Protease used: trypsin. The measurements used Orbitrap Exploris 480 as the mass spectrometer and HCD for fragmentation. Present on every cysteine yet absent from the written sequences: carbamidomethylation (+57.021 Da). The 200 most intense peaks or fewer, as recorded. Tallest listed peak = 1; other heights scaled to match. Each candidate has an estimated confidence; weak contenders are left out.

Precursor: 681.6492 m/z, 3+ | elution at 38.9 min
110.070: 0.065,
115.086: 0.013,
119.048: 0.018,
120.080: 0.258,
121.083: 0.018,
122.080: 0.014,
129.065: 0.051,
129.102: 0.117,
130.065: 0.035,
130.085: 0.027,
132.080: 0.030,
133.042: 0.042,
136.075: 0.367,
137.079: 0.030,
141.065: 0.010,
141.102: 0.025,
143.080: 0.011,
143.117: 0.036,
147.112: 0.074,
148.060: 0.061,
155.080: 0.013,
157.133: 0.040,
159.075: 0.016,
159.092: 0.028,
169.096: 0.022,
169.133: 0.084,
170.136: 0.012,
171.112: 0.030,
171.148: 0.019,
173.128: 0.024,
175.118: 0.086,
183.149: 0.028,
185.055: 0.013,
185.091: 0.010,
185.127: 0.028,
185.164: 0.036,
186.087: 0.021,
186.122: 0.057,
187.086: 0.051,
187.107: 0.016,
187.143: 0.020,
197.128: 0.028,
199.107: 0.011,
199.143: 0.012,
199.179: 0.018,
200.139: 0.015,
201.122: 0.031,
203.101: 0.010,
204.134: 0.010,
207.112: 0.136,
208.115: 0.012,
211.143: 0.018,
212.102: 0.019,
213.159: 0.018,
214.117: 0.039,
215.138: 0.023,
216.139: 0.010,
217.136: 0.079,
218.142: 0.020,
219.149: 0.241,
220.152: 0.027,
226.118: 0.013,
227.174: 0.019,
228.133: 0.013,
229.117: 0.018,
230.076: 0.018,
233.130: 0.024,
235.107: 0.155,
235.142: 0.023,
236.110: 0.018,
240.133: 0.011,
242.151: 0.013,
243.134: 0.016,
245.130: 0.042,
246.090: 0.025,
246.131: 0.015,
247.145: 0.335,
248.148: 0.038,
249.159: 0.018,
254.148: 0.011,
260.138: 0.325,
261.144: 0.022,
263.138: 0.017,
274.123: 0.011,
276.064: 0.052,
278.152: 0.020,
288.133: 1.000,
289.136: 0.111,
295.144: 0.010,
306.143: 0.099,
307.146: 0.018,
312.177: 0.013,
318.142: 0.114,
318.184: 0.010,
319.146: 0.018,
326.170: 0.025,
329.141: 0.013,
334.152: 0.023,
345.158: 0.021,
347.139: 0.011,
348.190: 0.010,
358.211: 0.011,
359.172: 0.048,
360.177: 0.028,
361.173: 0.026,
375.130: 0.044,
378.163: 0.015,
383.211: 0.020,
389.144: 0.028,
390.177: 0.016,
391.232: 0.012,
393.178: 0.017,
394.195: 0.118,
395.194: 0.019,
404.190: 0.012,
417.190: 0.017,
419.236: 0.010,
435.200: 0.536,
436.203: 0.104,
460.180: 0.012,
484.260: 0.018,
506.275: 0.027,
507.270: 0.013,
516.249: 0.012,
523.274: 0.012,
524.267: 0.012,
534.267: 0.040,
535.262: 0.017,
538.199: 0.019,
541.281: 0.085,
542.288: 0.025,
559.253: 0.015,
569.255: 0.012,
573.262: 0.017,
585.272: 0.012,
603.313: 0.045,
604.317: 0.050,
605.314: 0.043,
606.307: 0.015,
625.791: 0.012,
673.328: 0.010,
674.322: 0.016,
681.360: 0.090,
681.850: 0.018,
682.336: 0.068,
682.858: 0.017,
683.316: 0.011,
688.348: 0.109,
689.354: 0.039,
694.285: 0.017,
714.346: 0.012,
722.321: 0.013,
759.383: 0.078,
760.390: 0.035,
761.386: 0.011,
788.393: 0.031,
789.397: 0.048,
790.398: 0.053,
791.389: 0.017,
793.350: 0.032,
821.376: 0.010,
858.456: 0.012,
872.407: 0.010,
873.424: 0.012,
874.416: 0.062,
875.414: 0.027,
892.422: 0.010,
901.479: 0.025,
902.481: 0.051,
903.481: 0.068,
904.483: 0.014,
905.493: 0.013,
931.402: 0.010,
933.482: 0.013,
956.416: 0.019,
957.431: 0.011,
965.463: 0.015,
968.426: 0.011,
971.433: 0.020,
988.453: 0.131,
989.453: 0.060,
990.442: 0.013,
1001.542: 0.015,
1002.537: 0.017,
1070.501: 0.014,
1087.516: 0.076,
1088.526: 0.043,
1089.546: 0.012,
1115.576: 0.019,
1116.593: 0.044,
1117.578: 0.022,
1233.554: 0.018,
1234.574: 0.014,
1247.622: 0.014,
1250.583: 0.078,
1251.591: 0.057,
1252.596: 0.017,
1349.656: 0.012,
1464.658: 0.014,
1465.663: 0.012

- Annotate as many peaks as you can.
  imm. H 110.070
int AA-CO 115.086
imm. F 120.080
imm. F isotope 121.083
imm. C(cam) 133.042
imm. Y 136.075
imm. Y isotope 137.079
int GT-H2O 141.065
int AA 143.080
int AL-CO 157.133
int GT 159.075
y1 175.118
int AL 185.127
int VN-CO 186.122
a2 207.112
a2 isotope 208.115
int VN 214.117
int ND 230.076
b2 235.107
int VY-CO 235.142
b2 isotope 236.110
int VY 263.138
int LC 274.123
int CD 276.064
a3 278.152
b3-H2O 288.133
b3-H2O isotope 289.136
b3 306.143
b3 isotope 307.146
y2 312.177
int VND 329.141
int ALC 345.158
int CDV 375.130
int DVY 378.163
y3 383.211
int LCD 389.144
int ALCD 460.180
y4 484.260
y5-H2O 523.274
y10-H2O^2+ 535.262
y5 541.281
y5 isotope 542.288
y11^2+ 625.791
y6 688.348
y6 isotope 689.354
b6 694.285
y7 759.383
y7 isotope 760.390
b7 793.350
y8 874.416
y8 isotope 875.414
b8 956.416
y9-NH3 971.433
y9 988.453
y9 isotope 989.453
y10-NH3 1070.501
y10 1087.516
y10 isotope 1088.526
y11-NH3 1233.554
y11 1250.583
y11 isotope 1251.591
y11 2nd isotope 1252.596
y12 1349.656

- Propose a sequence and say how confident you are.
  YAALCDVYVNDAFGTAHR
Posterior probability: 0.99

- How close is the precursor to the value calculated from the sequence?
  Error -2.9 ppm vs. calculated m/z 681.6511.

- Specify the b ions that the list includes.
  b2, b3, b6, b7 and b8.

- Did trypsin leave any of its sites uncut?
  No missed cleavages.